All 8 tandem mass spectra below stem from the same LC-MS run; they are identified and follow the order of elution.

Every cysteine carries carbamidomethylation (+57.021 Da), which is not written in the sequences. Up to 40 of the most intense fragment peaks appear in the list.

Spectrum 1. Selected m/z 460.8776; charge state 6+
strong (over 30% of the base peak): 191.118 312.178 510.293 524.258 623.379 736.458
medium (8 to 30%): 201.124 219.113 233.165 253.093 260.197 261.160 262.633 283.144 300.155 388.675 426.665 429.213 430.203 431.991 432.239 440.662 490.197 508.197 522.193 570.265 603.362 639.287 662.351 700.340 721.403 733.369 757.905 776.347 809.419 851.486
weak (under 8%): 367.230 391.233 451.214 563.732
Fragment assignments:
312.178: y2
191.118: a2
524.258: y4
388.675: y6^2+
776.347: y6
639.287: y5
262.633: y4^2+
219.113: b2
700.340: y11^2+
570.265: y9^2+
Best candidate: AFYGDMHNMGHVFISYIHDPDHR selected as M+1
Conf.: highly likely
Other candidates: nothing close
Formula: C124H171N35O34S2
Monoisotopic mass: 2758.2169 Da
Order taken from the database: A1-F2, Y3-V12, F13-I14, S15-I17, P20-D21, H22-R23

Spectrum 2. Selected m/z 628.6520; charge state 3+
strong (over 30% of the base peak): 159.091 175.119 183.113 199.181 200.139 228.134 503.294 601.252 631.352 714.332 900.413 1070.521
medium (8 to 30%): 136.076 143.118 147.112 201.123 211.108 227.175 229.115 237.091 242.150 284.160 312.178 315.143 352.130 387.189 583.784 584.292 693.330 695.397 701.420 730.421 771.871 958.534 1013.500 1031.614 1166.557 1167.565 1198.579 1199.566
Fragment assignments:
228.134: b2
159.091: Imm-W
900.413: y6
1070.521: y8
601.252: y4
175.119: y1
200.139: a2
714.332: y5
211.108: b2-NH3
312.178: y2
315.143: int(WQ)
1198.579: y9
1013.500: y7
771.871: y12^2+
Best candidate: LNLGTWQGIWLCEHR selected as M+1
Conf.: almost certain
Other candidates: nothing close
Formula: C85H127N25O22S
Monoisotopic mass: 1881.9308 Da
Order taken from the database: L1-N2, G4-W6, C12-E13

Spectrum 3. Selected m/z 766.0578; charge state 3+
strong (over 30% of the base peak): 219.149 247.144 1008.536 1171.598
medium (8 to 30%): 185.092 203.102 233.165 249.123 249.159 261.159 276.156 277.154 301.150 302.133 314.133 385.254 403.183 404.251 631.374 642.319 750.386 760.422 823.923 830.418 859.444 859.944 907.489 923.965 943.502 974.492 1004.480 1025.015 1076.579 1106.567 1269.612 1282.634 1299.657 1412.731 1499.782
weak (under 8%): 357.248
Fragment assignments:
219.149: a2
247.144: b2
1171.598: y9
1008.536: y8
907.489: y7
1299.657: y10
1025.015: y17^2+
1499.782: y12
185.092: int(TT-H2O)
760.422: y6
1106.567: b10-H2O
859.944: y14^2+ M+1
974.492: y16^2+
1282.634: y10-NH3
404.251: y3
823.923: y13^2+
302.133: int(TEA)
1412.731: y11
750.386: y12^2+
859.444: y14^2+
403.183: int(TTEA)
203.102: int(TT)
631.374: y5
923.965: y15^2+
276.156: y2
249.123: int(FT)
1269.612: b11-H2O
Best candidate: VFTTEAFSLQYTFENLKEK selected as M+1
Conf.: almost certain
Other candidates: nothing close
Formula: C107H159N23O33
Monoisotopic mass: 2294.1471 Da
Order taken from the database: V1-F2, N15-L16, E18-K19

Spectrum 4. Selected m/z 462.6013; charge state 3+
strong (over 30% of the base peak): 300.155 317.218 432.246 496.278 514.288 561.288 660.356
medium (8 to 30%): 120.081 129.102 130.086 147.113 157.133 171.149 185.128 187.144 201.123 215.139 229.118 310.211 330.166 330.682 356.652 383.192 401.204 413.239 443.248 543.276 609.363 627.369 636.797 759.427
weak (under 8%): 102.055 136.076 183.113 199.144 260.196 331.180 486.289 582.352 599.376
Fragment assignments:
660.356: y6
561.288: y5
432.246: y4
496.278: b5-H2O
317.218: y3
514.288: b5
300.155: int(LDA)
759.427: y7
543.276: y5-H2O
147.113: y1
215.139: b2
401.204: int(TLDA)
187.144: a2
609.363: b6-H2O
129.102: y1-H2O
229.118: int(LD)
171.149: int(VV-CO)
330.166: int(TLD)
330.682: y6^2+
201.123: int(LD-CO)
627.369: b6
443.248: b4
310.211: b3-H2O
130.086: y1-NH3
185.128: int(AL)
413.239: int(LDAL)
157.133: int(AL-CO)
260.196: y2
486.289: a5
199.144: int(VV)
599.376: a6
102.055: Imm-E
Best candidate: LTLDALVVEN[Deamidated]GLK
Conf.: almost certain
Other candidates: nothing close
Formula: C62H108N14O21
Monoisotopic mass: 1384.7813 Da
Precursor mass error: +0.5 ppm
Order taken from the database: L1-T2, L3-D4

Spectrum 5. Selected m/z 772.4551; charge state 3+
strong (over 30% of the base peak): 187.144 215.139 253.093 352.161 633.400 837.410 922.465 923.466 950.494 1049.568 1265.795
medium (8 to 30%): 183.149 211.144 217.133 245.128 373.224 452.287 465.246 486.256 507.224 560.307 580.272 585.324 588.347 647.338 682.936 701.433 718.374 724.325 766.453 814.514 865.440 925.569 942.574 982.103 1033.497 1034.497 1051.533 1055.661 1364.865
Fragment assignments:
1265.795: y11
253.093: b2
633.400: y11^2+
352.161: b3
837.410: b8
950.494: b9
1049.568: b10
701.433: y6
942.574: y8
588.347: y5
724.325: b7
814.514: y7
452.287: int(PLLQ)
211.144: int(PL)
373.224: y3
982.103: y18^2+
1055.661: y9
580.272: b5
465.246: b4
682.936: y12^2+
1364.865: y12
183.149: int(PL-CO)
766.453: precursor-NH3^3+
Best candidate: DHVLDSGILVPLLQILSKPTR selected as M+1
Conf.: almost certain
Other candidates: nothing close
Formula: C105H180N28O30
Monoisotopic mass: 2313.3420 Da
Order taken from the database: D1-H2, S6-G7, P11-L12, S17-K18, P19-R21

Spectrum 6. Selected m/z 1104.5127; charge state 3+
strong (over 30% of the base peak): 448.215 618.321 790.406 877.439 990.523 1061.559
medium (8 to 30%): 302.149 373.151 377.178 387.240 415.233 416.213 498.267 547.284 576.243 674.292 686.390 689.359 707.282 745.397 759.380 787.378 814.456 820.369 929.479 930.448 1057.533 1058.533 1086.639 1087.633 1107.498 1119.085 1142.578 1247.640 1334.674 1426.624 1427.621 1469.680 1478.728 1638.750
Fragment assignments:
877.439: y9
990.523: y10
1061.559: y11
448.215: y4
618.321: y6
790.406: y8
689.359: y7
1247.640: y12
547.284: y5
377.178: y3
674.292: b6
415.233: int(PGFI)
1478.728: y15
373.151: b3
1334.674: y13
787.378: b7
1058.533: b10
302.149: int(PGF)
1638.750: y16
759.380: a7
Best candidate: DAWPGFITGIQDQGWCGSSWAISTAAVASDR selected as M+1
Conf.: highly likely
Other candidates: nothing close
Formula: C146H212N40O47S
Monoisotopic mass: 3309.5149 Da
Order taken from the database: D1-W3, P4-F6, T8-I10, Q11-W15, G17-S18, S29-R31

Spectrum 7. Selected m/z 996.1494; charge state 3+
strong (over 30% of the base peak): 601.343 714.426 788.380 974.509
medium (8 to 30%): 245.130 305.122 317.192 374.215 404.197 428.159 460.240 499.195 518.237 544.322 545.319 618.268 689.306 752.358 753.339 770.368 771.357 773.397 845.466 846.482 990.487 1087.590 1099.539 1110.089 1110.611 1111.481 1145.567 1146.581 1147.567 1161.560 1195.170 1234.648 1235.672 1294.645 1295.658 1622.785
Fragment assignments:
601.343: y7
788.380: b8
974.509: y10
714.426: y8
845.466: y9
544.322: y6
374.215: y4
1087.590: y11
1234.648: y12
1622.785: y16
771.357: b8-NH3
245.130: int(PF)
1099.539: y21^2+
770.368: b8-H2O
689.306: b7
1145.567: b11
317.192: y3
Best candidate: AVSTESNVPFLSMN[Deamidated]GSEFIEMIGGLGAAR selected as M+1
Conf.: highly likely
Other candidates: nothing close
Formula: C129H205N33O44S2
Monoisotopic mass: 2984.4260 Da
Order taken from the database: A1-N7, P9-L11, S12-M13, N14-E17, G24-L25, A27-R29

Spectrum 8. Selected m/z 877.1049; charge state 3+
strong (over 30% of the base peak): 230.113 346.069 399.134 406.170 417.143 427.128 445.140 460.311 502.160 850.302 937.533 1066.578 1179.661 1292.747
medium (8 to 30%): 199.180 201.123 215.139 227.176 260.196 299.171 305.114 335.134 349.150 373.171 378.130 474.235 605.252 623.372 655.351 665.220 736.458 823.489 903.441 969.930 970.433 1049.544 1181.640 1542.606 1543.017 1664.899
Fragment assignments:
1066.578: y9
1179.661: y10
850.302: b8-NH3
937.533: y8
460.311: y4
406.170: int(GYNA)
623.372: y5
260.196: y2
373.171: int(ISDG)
823.489: y7
1049.544: y9-NH3
299.171: int(NAI)
335.134: int(GYN)
736.458: y6
349.150: int(YNA)
Best candidate: CDSVGYNAISDGIPIENSLYSILK selected as M+1
Conf.: highly likely
Other candidates: nothing close
Formula: C115H182N28O40S
Monoisotopic mass: 2627.2789 Da
Order taken from the database: C1-P14, S21-I22, L23-K24

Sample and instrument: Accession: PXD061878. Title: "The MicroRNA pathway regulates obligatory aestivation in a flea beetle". This one is from Psylliodes chrysocephalus. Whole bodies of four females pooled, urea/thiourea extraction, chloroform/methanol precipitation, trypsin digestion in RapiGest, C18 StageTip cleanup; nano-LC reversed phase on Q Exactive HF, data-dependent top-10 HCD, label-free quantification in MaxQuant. Sample details: material: whole body, adult females (pool of 4). The proteins had been digested by trypsin. Precursors were fragmented using HCD.